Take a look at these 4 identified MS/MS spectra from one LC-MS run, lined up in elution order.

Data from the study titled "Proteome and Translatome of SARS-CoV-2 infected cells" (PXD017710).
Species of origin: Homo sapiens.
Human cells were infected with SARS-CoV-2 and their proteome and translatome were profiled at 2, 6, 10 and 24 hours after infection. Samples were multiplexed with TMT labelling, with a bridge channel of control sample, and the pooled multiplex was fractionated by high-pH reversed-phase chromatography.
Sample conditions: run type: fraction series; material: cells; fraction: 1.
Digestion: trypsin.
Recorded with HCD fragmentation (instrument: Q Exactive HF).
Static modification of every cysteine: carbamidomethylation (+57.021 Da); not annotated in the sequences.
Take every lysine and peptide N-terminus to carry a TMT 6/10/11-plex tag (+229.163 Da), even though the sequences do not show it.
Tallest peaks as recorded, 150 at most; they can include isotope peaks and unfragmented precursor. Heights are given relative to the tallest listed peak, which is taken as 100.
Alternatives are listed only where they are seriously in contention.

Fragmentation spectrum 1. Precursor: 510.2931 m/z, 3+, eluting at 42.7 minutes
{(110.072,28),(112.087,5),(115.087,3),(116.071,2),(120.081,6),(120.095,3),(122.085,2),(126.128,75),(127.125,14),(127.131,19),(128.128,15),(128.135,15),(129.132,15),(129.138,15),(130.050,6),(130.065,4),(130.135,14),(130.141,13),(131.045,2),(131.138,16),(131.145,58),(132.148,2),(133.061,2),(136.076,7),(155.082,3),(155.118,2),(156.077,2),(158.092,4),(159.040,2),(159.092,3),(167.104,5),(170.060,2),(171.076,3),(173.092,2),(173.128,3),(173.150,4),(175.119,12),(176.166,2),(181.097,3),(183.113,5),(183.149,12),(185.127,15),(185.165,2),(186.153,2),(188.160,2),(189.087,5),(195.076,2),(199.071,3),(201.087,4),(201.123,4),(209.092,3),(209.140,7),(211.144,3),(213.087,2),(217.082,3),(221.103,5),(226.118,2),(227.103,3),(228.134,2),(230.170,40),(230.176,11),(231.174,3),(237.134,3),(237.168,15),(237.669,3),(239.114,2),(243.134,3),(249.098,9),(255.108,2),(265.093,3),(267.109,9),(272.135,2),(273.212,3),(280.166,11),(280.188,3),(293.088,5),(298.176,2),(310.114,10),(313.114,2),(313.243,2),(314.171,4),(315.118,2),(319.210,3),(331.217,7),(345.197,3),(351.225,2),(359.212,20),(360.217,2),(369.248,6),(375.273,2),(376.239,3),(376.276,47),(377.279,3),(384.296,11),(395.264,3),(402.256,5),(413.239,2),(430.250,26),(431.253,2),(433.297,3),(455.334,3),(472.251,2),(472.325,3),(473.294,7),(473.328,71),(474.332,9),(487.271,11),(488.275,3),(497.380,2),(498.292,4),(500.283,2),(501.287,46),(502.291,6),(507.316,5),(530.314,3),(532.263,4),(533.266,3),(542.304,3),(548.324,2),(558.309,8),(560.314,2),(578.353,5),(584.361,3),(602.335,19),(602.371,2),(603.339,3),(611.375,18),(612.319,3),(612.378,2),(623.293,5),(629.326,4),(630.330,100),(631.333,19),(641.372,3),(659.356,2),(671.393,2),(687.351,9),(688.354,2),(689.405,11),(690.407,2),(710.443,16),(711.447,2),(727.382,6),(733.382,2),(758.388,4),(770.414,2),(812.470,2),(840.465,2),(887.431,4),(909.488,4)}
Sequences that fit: {"EAAEPLSEPK": 0.99}
Modified residues: only the fixed ones; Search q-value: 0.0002; Neutral mass: 1527.857 Da
Peaks accounted for: 630.330 (b4+), 126.128 (reporter ion), 473.328 (y2+), 131.145 (reporter ion), 376.276 (y1+), 501.287 (b3+), 230.170 (whole tag), 430.250 (b2+), 359.212 (b1+), 127.131 (reporter ion), 602.335 (a4+), 631.333 (b4+ 13C), 131.138 (reporter ion), 129.132 (reporter ion), 237.168 (y2++), 128.128 (reporter ion), 128.135 (reporter ion), 129.138 (reporter ion), 127.125 (reporter ion), 130.135 (reporter ion), 130.141 (reporter ion), 183.149 (int PL-CO), 280.166 (int PLS-H2O), 689.405 (y4+), 474.332 (y2+ 13C), 473.294 (a3+), 331.217 (a1+), 727.382 (b5+), 502.291 (b3+ 13C), 183.113 (int LS-H2O), 402.256 (a2+), 189.087 (int SE-CO), 201.087 (int AE), 909.488 (b7-H2O+), 201.123 (int LS), 211.144 (int PL), 584.361 (y3-H2O+), 377.279 (y1+ 13C), 231.174 (whole tag 13C), 612.319 (b4-H2O+), 173.128 (int LS-CO), 227.103 (int EP), 209.092 (int EP-H2O), 199.071 (int SE-H2O), 217.082 (int SE), 603.339 (a4+ 13C), 237.669 (y2++ 13C), 132.148 (reporter ion 13C), 298.176 (int PLS), 173.092 (int AE-CO), 431.253 (b2+ 13C), 840.465 (b6+), 671.393 (y4-H2O+), 812.470 (a6+), 360.217 (b1+ 13C), 690.407 (y4+ 13C), 602.371 (y3+)

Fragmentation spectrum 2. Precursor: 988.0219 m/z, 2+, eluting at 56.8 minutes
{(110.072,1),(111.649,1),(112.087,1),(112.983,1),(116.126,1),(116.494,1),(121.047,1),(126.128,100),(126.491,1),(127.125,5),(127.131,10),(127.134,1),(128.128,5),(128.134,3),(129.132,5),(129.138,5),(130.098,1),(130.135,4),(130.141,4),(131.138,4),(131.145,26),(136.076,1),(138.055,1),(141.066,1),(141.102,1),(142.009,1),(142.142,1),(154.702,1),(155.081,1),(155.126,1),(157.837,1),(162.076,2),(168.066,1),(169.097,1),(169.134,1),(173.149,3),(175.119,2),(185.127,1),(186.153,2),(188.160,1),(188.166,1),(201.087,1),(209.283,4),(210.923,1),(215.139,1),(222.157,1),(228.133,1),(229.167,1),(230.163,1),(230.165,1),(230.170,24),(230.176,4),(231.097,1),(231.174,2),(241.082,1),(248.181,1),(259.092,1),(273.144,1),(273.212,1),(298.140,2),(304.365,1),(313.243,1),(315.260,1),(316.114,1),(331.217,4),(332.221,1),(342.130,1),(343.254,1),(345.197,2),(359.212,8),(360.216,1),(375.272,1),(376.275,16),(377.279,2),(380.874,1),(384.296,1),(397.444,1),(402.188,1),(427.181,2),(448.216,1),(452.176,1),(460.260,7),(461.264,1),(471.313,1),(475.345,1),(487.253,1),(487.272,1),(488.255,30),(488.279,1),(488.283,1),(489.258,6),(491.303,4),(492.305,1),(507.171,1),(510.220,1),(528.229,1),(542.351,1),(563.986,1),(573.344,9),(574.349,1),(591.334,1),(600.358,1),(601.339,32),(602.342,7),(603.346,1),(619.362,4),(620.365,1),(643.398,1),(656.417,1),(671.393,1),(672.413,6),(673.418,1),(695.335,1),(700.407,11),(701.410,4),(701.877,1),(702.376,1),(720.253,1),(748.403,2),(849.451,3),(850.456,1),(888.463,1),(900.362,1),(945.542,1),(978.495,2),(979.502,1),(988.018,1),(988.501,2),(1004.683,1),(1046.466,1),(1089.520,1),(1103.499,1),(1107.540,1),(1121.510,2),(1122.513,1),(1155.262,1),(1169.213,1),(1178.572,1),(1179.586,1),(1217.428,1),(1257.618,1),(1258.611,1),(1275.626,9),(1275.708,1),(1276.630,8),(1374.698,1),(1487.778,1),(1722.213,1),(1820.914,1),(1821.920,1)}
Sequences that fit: {"EELVPAEETEQDK": 0.99}
Modified residues: only the fixed ones; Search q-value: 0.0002; Neutral mass: 1974.029 Da
Peaks accounted for: 126.128 (reporter ion), 601.339 (b3+), 488.255 (b2+), 131.145 (reporter ion), 230.170 (whole tag), 376.275 (y1+), 700.407 (b4+), 127.131 (reporter ion), 1275.626 (y9+), 573.344 (a3+), 359.212 (b1+), 1276.630 (y9+ 13C), 602.342 (b3+ 13C), 460.260 (a2+), 489.258 (b2+ 13C), 672.413 (a4+), 129.132 (reporter ion), 129.138 (reporter ion), 127.125 (reporter ion), 128.128 (reporter ion), 130.135 (reporter ion), 131.138 (reporter ion), 701.410 (b4+ 13C), 619.362 (y3+), 331.217 (a1+), 491.303 (y2+), 130.141 (reporter ion), 128.134 (reporter ion), 849.451 (y5+), 978.495 (y6+), 748.403 (y4+), 427.181 (int PAEE), 298.140 (int PAE), 231.174 (whole tag 13C), 377.279 (y1+ 13C), 574.349 (a3+ 13C), 1107.540 (y7+), 1257.618 (y9-H2O+), 169.097 (int PA), 1374.698 (y10+), 673.418 (a4+ 13C), 1258.611 (y9-H2O+ 13C), 141.102 (int PA-CO), 259.092 (int EE), 850.456 (y5+ 13C), 127.134 (reporter ion), 1178.572 (y8+), 988.018 (precursor++), 603.346 (b3+ 13C2), 461.264 (a2+ 13C), 332.221 (a1+ 13C), 1089.520 (y7-H2O+), 1487.778 (y11+), 241.082 (int EE-H2O), 528.229 (int PAEET), 620.365 (y3+ 13C), 979.502 (y6+ 13C), 231.097 (int ET), 360.216 (b1+ 13C), 492.305 (y2+ 13C), 201.087 (int AE)

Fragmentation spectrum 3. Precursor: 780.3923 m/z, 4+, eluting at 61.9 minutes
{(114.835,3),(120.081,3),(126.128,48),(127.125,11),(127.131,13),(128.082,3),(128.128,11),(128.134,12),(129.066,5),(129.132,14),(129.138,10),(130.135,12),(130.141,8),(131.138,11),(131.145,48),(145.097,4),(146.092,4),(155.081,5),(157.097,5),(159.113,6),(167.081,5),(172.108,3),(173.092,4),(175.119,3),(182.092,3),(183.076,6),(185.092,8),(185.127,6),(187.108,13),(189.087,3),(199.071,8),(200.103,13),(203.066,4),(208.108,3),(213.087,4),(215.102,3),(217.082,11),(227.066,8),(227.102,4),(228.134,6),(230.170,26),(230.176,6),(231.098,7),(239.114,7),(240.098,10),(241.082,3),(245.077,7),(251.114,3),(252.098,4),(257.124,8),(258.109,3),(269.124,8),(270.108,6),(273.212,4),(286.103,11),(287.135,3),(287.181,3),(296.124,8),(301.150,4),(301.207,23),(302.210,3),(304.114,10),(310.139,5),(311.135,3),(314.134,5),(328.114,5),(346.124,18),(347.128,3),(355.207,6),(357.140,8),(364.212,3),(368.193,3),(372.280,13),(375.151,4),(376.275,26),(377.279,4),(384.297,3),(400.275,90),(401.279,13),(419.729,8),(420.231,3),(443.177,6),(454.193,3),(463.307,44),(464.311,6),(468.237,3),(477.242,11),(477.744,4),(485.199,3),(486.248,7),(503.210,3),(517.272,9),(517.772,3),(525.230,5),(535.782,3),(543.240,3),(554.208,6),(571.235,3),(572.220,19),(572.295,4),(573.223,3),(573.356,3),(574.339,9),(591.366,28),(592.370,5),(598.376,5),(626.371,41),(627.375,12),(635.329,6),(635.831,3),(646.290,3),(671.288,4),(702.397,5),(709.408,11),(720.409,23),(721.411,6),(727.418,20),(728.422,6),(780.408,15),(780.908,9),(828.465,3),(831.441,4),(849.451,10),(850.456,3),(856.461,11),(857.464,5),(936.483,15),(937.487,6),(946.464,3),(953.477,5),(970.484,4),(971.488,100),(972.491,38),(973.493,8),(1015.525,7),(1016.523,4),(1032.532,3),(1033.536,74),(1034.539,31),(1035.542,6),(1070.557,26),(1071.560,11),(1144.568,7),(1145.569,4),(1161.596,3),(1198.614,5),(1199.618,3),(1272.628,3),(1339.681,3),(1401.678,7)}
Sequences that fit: {"AVPETEDVQASVSDTAQQPSEEQSK": 0.99}
Modified residues: only the fixed ones; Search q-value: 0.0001; Neutral mass: 3117.540 Da
Peaks accounted for: 971.488 (b7+), 400.275 (b2+), 1033.536 (y7+), 126.128 (reporter ion), 131.145 (reporter ion), 463.307 (y2+), 626.371 (b4+), 972.491 (b7+ 13C), 1034.539 (y7+ 13C), 591.366 (y3+), 376.275 (y1+), 1070.557 (b8+), 230.170 (whole tag), 301.207 (b1+), 720.409 (y4+), 727.418 (b5+), 572.220 (int PETED), 346.124 (int TED), 936.483 (y6+), 129.132 (reporter ion), 127.131 (reporter ion), 372.280 (a2+), 401.279 (b2+ 13C), 200.103 (int QA), 187.108 (int SV), 130.135 (reporter ion), 128.134 (reporter ion), 627.375 (b4+ 13C), 856.461 (b6+), 1071.560 (b8+ 13C), 217.082 (int DT), 128.128 (reporter ion), 127.125 (reporter ion), 131.138 (reporter ion), 286.103 (int SDT-H2O), 709.408 (b5-H2O+), 849.451 (y5+), 240.098 (int EQ-H2O), 129.138 (reporter ion), 304.114 (int SDT), 517.272 (y7++), 574.339 (y3-NH3+), 269.124 (int QAS-H2O), 130.141 (reporter ion), 185.092 (int PS), 257.124 (int QQ), 973.493 (b7+ 13C2), 199.071 (int DT-H2O), 227.066 (int ED-H2O), 296.124 (int PSE-H2O), 1144.568 (y8-NH3+), 245.077 (int ED), 1015.525 (y7-H2O+), 231.098 (int ET), 728.422 (b5+ 13C), 464.311 (y2+ 13C), 443.177 (int PSEE), 937.487 (y6+ 13C), 159.113 (int SV-CO), 228.134 (int VQ), 1035.542 (y7+ 13C2), 721.411 (y4+ 13C), 1198.614 (b9+), 592.370 (y3+ 13C), 167.081 (int PS-H2O), 314.134 (int PSE), 157.097 (int PS-CO), 702.397 (y4-H2O+), 857.464 (b6+ 13C), 155.081 (int TA-H2O), 598.376 (a4+), 953.477 (b7-H2O+), 328.114 (int TED-H2O), 273.212 (a1+), 213.087 (int ET-H2O), 572.295 (y8-H2O++), 173.092 (int TA), 377.279 (y1+ 13C), 301.150 (int TAQ), 375.151 (int SDTA), 1016.523 (y7-H2O+ 13C), 227.102 (int PE), 145.097 (int TA-CO), 671.288 (int PETEDV), 203.066 (int SD), 831.441 (y5-H2O+), 1145.569 (y8-NH3+ 13C), 517.772 (y7++ 13C), 302.210 (b1+ 13C), 215.102 (int DV), 1161.596 (y8+), 828.465 (a6+), 258.109 (int EQ), 573.223 (int PETED 13C), 287.181 (y3-H2O++), 850.456 (y5+ 13C), 1199.618 (b9+ 13C), 189.087 (int DT-CO), 287.135 (int QAS), 1272.628 (y9-NH3+), 573.356 (y3-H2O+), 571.235 (int PSEEQ), 347.128 (int TED 13C), 172.108 (int QA-CO)

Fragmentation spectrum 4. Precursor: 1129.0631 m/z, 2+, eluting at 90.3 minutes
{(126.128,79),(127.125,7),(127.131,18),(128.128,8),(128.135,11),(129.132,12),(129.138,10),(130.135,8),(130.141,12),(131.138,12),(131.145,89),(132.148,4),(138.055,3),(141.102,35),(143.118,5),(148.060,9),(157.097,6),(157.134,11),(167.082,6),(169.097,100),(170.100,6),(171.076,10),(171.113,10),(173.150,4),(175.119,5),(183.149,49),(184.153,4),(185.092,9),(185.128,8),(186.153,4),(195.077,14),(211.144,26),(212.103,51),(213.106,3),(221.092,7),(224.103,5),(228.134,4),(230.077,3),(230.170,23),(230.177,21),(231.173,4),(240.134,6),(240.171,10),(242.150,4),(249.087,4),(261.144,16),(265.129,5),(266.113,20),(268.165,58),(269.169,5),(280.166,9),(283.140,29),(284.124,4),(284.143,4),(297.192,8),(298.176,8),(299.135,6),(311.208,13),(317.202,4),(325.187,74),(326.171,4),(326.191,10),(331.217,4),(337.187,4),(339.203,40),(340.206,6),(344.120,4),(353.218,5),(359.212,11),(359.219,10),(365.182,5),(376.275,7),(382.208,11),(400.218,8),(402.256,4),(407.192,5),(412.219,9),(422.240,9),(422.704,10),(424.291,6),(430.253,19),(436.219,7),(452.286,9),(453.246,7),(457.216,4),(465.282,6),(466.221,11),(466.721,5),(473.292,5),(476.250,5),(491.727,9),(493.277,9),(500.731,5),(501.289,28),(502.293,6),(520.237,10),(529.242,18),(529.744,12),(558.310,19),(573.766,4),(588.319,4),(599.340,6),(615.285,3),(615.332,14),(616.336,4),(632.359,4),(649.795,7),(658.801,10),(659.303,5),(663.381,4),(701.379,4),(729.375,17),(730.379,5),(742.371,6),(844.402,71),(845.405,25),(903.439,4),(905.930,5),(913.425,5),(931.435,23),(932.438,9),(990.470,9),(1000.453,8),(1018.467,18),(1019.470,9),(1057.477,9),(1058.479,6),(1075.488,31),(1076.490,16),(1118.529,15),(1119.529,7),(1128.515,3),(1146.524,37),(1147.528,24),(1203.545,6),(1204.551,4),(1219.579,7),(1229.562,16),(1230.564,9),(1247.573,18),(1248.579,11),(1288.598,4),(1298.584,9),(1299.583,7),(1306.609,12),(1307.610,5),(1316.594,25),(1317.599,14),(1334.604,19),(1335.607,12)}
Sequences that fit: {"EAAGGNDSSGATSPINPAVALE": 0.99}
Modified residues: only the fixed ones; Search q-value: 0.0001; Neutral mass: 2256.112 Da
Peaks accounted for: 131.145 (reporter ion), 126.128 (reporter ion), 325.187 (int PIN), 844.402 (b7+), 268.165 (int PAV), 339.203 (int PAVA), 1146.524 (b11+), 1075.488 (b10+), 283.140 (int NPA), 501.289 (b3+), 845.405 (b7+ 13C), 1316.594 (b13-H2O+), 1147.528 (b11+ 13C), 230.170 (whole tag), 931.435 (b8+), 430.253 (b2+), 558.310 (b4+), 1334.604 (b13+), 1247.573 (b12+), 1018.467 (b9+), 127.131 (reporter ion), 729.375 (b6+), 1229.562 (b12-H2O+), 1076.490 (b10+ 13C), 261.144 (y2+), 1118.529 (a11+), 1317.599 (b13-H2O+ 13C), 615.332 (b5+), 1335.607 (b13+ 13C), 130.141 (reporter ion), 1306.609 (a13+), 129.132 (reporter ion), 131.138 (reporter ion), 1248.579 (b12+ 13C), 359.212 (b1+), 128.135 (reporter ion), 382.208 (int NPAV), 129.138 (reporter ion), 326.191 (int PIN 13C), 493.277 (int PINPA), 932.438 (b8+ 13C), 422.240 (int PINP), 1019.470 (b9+ 13C), 1057.477 (b10-H2O+), 990.470 (a9+), 1230.564 (b12-H2O+ 13C), 452.286 (int PAVAL), 412.219 (int SPIN), 148.060 (y1+), 280.166 (int SPI-H2O), 130.135 (reporter ion), 128.128 (reporter ion), 1000.453 (b9-H2O+), 298.176 (int SPI), 127.125 (reporter ion), 1119.529 (a11+ 13C), 1219.579 (a12+), 1058.479 (b10-H2O+ 13C), 340.206 (int PAVA 13C), 502.293 (b3+ 13C), 599.340 (y6+), 269.169 (int PAV 13C), 730.379 (b6+ 13C), 913.425 (b8-H2O+), 1307.610 (a13+ 13C), 473.292 (a3+), 331.217 (a1+), 231.173 (whole tag 13C), 701.379 (a6+), 402.256 (a2+), 284.143 (int NPA 13C), 242.150 (int AVA), 344.120 (int GGND), 903.439 (a8+), 616.336 (b5+ 13C), 132.148 (reporter ion 13C)